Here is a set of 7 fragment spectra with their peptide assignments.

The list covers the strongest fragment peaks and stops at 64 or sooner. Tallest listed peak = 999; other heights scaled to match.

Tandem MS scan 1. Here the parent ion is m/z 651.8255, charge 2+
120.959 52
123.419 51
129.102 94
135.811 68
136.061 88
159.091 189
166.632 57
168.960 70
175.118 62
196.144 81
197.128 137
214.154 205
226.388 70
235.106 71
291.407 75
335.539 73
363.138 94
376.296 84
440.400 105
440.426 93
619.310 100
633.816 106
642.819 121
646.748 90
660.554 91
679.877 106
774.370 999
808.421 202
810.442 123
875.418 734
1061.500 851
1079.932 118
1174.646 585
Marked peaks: 159.091 W immonium, 175.118 y1, 214.154 a2, 642.819 parent-H2O(2+), 774.370 y8, 875.418 y9, 1061.500 y10
What it could be: {"QLWTGGEDGALR": 0.90}
Monoisotopic mass: 1301.6364 Da
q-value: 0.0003
Measured neutral mass: 1301.636 Da

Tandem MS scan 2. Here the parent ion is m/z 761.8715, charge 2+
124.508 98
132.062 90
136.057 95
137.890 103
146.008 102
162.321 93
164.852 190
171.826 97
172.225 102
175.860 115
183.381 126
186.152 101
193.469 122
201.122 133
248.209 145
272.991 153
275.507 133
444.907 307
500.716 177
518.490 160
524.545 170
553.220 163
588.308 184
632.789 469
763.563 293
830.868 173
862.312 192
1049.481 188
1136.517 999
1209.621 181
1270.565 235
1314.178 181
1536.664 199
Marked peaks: 201.122 b2, 588.308 y5, 1049.481 y10, 1136.517 y11
What it could be: {"SLSVSSSDATVENAR": 0.90}
Monoisotopic mass: 1521.7271 Da
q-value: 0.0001
Measured neutral mass: 1521.728 Da

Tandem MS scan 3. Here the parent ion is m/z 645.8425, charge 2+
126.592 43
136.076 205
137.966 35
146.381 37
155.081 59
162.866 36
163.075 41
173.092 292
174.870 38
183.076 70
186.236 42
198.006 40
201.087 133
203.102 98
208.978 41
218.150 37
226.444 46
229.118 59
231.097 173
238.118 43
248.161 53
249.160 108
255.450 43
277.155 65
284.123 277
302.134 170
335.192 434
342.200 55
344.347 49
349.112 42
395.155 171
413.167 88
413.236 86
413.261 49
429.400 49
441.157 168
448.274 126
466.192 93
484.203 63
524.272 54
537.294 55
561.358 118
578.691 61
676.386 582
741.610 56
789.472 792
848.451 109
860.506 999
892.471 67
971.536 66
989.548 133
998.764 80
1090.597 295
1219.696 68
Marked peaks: 173.092 a2, 183.076 b2-H2O, 201.087 b2, 203.102 TE-CO internal, 229.118 LD internal, 231.097 TE internal, 248.161 y2, 284.123 b3-H2O, 302.134 b3, 335.192 y3, 342.200 LDL internal, 413.167 b4-H2O, 413.236 ALDL internal, 448.274 y4, 484.203 b5-H2O, 537.294 y10-NH3(2+), 561.358 y5, 676.386 y6, 789.472 y7, 860.506 y8, 971.536 y9-H2O, 989.548 y9, 1090.597 y10
What it could be: {"EATEALDLLSTK": 0.99}
Monoisotopic mass: 1289.6715 Da
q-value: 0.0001
Measured neutral mass: 1289.670 Da

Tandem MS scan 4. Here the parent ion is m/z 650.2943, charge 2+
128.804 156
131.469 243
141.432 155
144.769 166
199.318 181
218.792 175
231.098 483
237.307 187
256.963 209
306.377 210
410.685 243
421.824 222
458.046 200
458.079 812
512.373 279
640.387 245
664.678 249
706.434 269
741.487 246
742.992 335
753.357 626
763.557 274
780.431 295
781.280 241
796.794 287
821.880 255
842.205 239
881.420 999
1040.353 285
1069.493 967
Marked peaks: 231.098 b2, 753.357 y7, 881.420 y8, 1069.493 y10
What it could be: {"TESTQSSYSGPR": 0.90}
Monoisotopic mass: 1298.5739 Da
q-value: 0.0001
Measured neutral mass: 1298.574 Da

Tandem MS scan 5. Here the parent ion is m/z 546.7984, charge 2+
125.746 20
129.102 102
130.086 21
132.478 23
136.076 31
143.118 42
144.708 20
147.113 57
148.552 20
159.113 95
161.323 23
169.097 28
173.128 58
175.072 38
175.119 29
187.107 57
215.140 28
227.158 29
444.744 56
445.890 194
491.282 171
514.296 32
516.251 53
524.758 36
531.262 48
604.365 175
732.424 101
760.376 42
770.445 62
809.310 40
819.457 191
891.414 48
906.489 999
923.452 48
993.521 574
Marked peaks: 129.102 y1-H2O, 130.086 y1-NH3, 147.113 y1, 159.113 a2, 169.097 b2-H2O, 175.072 SS internal, 187.107 b2, 444.744 y9-H2O(2+), 491.282 y5, 604.365 y6, 732.424 y7, 819.457 y8, 906.489 y9, 993.521 y10
What it could be: {"VSSSQLSSGIK": 0.99}
Monoisotopic mass: 1091.5823 Da
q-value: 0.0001
Measured neutral mass: 1091.582 Da

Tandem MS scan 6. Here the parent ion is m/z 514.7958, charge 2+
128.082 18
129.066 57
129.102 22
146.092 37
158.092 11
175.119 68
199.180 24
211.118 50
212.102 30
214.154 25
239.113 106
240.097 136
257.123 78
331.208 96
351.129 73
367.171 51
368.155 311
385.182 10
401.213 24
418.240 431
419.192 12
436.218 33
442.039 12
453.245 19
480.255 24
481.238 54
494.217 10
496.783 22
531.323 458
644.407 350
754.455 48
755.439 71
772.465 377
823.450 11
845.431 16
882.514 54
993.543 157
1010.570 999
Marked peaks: 158.092 y1-NH3, 175.119 y1, 239.113 b2-H2O, 240.097 b2-NH3, 257.123 b2, 331.208 y3, 367.171 b3-H2O, 368.155 b3-NH3, 385.182 b3, 401.213 y4-NH3, 418.240 y4, 480.255 b4-H2O, 481.238 b4-NH3, 531.323 y5, 644.407 y6, 754.455 y7-H2O, 755.439 y7-NH3, 772.465 y7, 882.514 y8-H2O
What it could be: {"QQQLLSGVR": 0.99}
Monoisotopic mass: 1027.5774 Da
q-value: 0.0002
Measured neutral mass: 1027.577 Da

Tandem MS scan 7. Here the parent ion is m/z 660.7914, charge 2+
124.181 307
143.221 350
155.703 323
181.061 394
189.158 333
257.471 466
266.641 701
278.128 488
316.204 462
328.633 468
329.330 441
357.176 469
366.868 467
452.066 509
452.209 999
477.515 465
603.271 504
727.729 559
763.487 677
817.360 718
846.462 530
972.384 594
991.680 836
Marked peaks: 357.176 b3, 603.271 y5, 817.360 y7
What it could be: {"NELM(ox)DVDEPSR": 0.90}
Monoisotopic mass: 1319.5663 Da
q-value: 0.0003
Measured neutral mass: 1319.568 Da

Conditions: This one is from Arabidopsis thaliana. The proteins had been digested by trypsin. Mass spectrometer used: Q Exactive. Fragment m/z values are singly charged equivalents where a charge could be assigned, and as recorded otherwise.